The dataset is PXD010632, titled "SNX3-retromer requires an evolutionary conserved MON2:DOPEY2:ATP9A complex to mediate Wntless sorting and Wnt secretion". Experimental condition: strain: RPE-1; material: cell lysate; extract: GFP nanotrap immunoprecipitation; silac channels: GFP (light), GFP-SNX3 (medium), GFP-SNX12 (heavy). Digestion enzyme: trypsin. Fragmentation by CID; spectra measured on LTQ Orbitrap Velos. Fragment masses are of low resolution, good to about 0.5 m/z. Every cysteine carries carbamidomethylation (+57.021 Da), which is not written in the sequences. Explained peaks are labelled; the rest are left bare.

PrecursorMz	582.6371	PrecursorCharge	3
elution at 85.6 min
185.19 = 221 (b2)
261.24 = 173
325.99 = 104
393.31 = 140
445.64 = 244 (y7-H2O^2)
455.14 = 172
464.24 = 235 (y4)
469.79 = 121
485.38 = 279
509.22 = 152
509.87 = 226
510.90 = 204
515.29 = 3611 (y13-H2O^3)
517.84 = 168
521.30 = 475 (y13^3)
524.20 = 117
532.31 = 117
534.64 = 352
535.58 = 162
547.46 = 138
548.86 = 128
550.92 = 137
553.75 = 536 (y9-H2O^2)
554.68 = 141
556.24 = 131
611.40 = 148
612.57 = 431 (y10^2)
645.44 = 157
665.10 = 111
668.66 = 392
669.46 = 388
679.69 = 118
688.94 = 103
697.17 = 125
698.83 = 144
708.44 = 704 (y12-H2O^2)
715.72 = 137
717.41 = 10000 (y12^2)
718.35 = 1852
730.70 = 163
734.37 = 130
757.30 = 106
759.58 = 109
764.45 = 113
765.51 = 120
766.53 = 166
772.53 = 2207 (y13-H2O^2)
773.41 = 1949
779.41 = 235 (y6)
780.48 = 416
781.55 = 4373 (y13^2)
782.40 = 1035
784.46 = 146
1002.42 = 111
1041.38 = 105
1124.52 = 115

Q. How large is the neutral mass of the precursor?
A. Applying (m/z − 1.00728) × 3 yields 1744.889 Da.

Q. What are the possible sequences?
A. ALQPIVSEEEWAHTK(+8.01)
Estimated confidence: firm, 99%

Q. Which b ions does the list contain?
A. b2.

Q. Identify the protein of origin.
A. Carnitine O-acetyltransferase (CRAT, P43155), residues 53 to 67.